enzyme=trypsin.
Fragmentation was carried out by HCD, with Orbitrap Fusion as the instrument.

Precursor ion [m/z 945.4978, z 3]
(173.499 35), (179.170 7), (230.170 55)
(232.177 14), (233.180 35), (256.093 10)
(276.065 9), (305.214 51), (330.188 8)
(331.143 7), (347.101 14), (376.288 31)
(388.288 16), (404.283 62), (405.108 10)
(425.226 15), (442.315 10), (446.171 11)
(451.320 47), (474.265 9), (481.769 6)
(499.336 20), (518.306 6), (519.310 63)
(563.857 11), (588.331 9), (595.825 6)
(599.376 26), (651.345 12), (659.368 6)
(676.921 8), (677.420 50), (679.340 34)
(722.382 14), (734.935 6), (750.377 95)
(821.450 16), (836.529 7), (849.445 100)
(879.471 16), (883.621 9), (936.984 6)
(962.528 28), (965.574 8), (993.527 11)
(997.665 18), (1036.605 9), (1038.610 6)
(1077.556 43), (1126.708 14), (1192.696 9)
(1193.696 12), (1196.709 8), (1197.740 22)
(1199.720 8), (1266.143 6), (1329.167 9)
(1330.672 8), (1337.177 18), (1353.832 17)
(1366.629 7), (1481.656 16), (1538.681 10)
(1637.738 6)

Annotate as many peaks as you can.
y1 at 451.320, y2 at 883.621, y2 2+ at 442.315, y3 at 997.665, y3 2+ at 499.336, y4 at 1126.708, y4 2+ at 563.857, y5 at 1197.740, y5 2+ at 599.376, y7 at 1353.832, y7 2+ at 677.420, y8 2+ at 734.935, y10 2+ at 879.471, y11 2+ at 936.984, y12 2+ at 993.527, b1 at 404.283, b2 at 519.310, b3 at 679.340, b4 at 750.377, b5 at 849.445, b6 at 962.528, b7 at 1077.556, b9 at 1366.629, b10 at 1481.656, b11 at 1538.681, b12 at 1637.738, a1 at 376.288, a3 at 651.345, a4 at 722.382, a5 at 821.450, int. DC[Carbamidomethyl] at 276.065, int. C[Carbamidomethyl]AV at 331.143, int. DC[Carbamidomethyl]A at 347.101, int. DC[Carbamidomethyl]E at 405.108, int. DC[Carbamidomethyl]AV at 446.171, tag ion at 305.214

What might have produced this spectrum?
[TMTpro]-VDC[Carbamidomethyl]AVLDC[Carbamidomethyl]EDGVAENK[TMTpro]K[TMTpro]
Reliability: almost certain

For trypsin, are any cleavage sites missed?
1 left uncut: after K16.